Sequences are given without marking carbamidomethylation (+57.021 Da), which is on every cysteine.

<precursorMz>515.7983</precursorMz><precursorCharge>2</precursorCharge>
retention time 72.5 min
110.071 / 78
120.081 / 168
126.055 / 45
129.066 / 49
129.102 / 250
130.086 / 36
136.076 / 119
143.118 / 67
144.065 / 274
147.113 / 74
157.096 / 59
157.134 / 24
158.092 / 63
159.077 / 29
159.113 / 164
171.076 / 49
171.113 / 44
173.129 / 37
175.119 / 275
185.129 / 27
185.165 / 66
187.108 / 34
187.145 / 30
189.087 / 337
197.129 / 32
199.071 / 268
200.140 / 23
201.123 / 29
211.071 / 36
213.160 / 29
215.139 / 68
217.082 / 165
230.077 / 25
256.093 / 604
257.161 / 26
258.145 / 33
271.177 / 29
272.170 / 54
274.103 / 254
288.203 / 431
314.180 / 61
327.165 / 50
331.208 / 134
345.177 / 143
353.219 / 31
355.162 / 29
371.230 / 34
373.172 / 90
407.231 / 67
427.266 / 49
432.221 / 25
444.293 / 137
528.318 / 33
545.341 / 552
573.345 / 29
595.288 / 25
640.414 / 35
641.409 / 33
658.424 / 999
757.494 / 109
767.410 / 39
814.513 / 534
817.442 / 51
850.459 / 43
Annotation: 175.12 y1 +R, 331.21 y3 +GV, 444.29 y4 +L, 545.34 y5 +T, 658.42 y6 +I, 757.49 y7 +V, 814.51 y8 +G, 217.08 b2 +DT, 274.10 b3 +G, 373.17 b4 +V, 158.09 y1-NH3, 257.16 y2-NH3, 314.18 y3-NH3, 427.27 y4-NH3, 528.32 y5-NH3, 640.41 y6-H2O, 199.07 b2-H2O, 256.09 b3-H2O, 355.16 b4-H2O, 189.09 a2, 345.18 a4, 129.10 GV-CO internal, 143.12 LG-CO internal, 157.10 GV internal, 159.08 TG internal, 171.11 LG internal, 185.17 VI-CO internal, 187.15 IT-CO internal, 197.13 IT-H2O internal, 213.16 VI internal, 215.14 IT internal, 258.15 TGV internal, 371.23 TGVI internal
What it could be:
#1 DTGVITLGVR: near certain
Chemical formula: C44H79N13O15
Calculated monoisotopic mass: 1029.5819 Da
Precursor mass error: +0.2 ppm
Share of listed intensity explained: 72%
Bond coverage: 7 of 9
Protein match: Glutamate and aspartate transporter subunit periplasmic-binding component of ABC superfamily (gltI, Q1LRE1)
Protein positions: 35-44
Neutral mass: 1029.582 Da
Residues whose order the peaks leave open: D1-T2, G8-V9

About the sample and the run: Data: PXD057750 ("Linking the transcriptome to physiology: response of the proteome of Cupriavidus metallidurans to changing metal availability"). Species: Cupriavidus metallidurans CH34. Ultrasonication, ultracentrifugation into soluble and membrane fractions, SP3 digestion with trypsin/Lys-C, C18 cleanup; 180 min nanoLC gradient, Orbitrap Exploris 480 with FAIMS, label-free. Sample details: medium: Tris-buffered mineral salt medium with sodium gluconate. Proteolysis: trypsin. Fragmentation: HCD; instrument: Orbitrap Exploris 480.